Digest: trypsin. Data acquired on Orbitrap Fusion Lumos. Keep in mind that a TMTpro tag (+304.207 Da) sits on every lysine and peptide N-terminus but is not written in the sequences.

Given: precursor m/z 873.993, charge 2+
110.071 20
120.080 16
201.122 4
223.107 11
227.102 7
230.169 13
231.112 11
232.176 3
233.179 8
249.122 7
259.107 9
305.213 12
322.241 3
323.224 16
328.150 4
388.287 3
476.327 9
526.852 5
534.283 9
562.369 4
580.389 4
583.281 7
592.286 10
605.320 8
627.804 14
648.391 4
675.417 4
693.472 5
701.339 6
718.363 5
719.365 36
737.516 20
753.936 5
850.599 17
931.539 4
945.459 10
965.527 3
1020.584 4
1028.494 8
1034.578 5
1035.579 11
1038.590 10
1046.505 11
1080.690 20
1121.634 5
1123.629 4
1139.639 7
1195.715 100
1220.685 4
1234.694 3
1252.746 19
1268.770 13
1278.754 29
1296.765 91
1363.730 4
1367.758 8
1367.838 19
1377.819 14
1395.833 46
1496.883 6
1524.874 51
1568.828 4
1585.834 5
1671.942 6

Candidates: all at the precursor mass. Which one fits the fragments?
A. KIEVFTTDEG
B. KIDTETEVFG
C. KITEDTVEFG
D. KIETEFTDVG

C, namely KITEDTVEFG.

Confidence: very strong, 99%
Assignments: immonium F = 120.080, internal-TV = 201.122, y2 = 223.107, intact tag = 305.213, b1 = 737.516, b8-18^2 = 753.936, b2 = 850.599, b4 = 1080.690, b5 = 1195.715, a6 = 1268.770, b6-18 = 1278.754, b6 = 1296.765, a7 = 1367.838, b7-18 = 1377.819, b7 = 1395.833, a8 = 1496.883, b8 = 1524.874, b9 = 1671.942